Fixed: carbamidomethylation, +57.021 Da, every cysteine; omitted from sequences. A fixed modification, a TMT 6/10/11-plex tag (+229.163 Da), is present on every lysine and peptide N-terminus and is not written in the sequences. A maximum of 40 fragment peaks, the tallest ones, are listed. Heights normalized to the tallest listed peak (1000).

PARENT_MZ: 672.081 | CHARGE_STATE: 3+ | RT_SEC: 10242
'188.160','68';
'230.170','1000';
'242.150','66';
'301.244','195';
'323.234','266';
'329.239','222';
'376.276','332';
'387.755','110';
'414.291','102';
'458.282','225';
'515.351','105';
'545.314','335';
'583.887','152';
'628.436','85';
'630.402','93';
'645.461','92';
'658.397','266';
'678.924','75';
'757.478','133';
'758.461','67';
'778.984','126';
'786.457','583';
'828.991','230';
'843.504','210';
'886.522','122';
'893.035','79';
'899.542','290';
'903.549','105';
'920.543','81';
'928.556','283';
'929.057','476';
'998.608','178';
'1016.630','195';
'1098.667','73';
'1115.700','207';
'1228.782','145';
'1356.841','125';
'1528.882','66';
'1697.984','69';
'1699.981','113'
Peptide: VESIQIVLEELRK (prob. 99%)
Modifications: only the fixed ones | Elemental formula: C85[13C]8H162N20[15N]2O26 | Intensity explained: 78% | Bonds covered: 11 of 12 | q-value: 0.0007 | From protein: Vacuolar protein-sorting-associated protein 25 (VPS25, Q9BRG1) | Organism: Homo sapiens | Residues the ladder does not order: L11-R12
Assigned peaks:
230.170: tag ion
242.150: IQ internal
301.244: a1
323.234: y3^2
329.239: b1
376.276: y1
387.755: y4^2
458.282: b2
515.351: y2-17
545.314: b3
628.436: y3-17
630.402: a4
645.461: y3
658.397: b4
678.924: y9^2
757.478: y4-17
758.461: a5
778.984: y11^2
786.457: b5
843.504: y12^2
886.522: y5-17
899.542: b6
903.549: y5
998.608: b7
1016.630: y6
1098.667: y7-17
1115.700: y7
1228.782: y8
1356.841: y9

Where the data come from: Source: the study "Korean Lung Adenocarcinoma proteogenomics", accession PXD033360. Sample origin: Homo sapiens. Conditions of this sample: material: lung tissue; clinical group: never-smoker lung adenocarcinoma without EGFR or ALK alteration; extract: tryptic peptides, high-pH reversed-phase fraction, global proteome; fraction: 17. enzyme=trypsin. Setup: Q Exactive, HCD.